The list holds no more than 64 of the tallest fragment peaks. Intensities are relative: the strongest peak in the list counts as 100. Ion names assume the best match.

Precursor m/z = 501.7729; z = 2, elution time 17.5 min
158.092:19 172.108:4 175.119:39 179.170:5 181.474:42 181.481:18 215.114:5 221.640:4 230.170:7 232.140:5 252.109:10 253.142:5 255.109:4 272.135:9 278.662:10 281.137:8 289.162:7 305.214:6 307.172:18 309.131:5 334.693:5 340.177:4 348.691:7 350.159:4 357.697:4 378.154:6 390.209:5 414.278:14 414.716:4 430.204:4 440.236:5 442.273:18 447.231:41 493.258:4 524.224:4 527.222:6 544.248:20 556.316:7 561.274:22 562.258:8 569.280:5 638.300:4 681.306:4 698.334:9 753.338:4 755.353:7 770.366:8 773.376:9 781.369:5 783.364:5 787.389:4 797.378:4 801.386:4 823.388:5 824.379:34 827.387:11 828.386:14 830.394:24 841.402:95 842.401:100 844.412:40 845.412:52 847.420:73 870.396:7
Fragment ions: y1-NH3 at 158.092 | y1 at 175.119 | y2-NH3 at 215.114 | y2 at 232.140 | y3-NH3 at 272.135 | y6^2+ at 281.137 | y3 at 289.162 | intact tag at 305.214 | b4-H2O^2+ at 348.691 | b4^2+ at 357.697 | y4 at 390.209 | a1 at 414.278 | b6^2+ at 414.716 | y5-NH3 at 430.204 | b1 at 442.273 | y5 at 447.231 | p-NH3^2+ at 493.258 | y6-NH3 at 544.248 | b2 at 556.316 | y6 at 561.274
Putative peptide: [TMTpro]-HNGTGGR
Confidence in the match: near certain
Mods: a TMTpro tag on the N-terminus | Elemental formula: C34[13C]7H68N14[15N]2O13 | Explained intensity: 26% | Cleavages seen: 6 of 6 | Order not fixed by the main ion series: none

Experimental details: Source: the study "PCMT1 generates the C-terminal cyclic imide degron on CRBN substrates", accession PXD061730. The study's record names Homo sapiens and Mus musculus. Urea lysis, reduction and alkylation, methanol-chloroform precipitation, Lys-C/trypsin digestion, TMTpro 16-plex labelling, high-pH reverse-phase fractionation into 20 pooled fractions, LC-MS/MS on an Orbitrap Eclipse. The peptides come from proteins digested with trypsin. Acquisition details: instrument Orbitrap Eclipse, fragmentation HCD.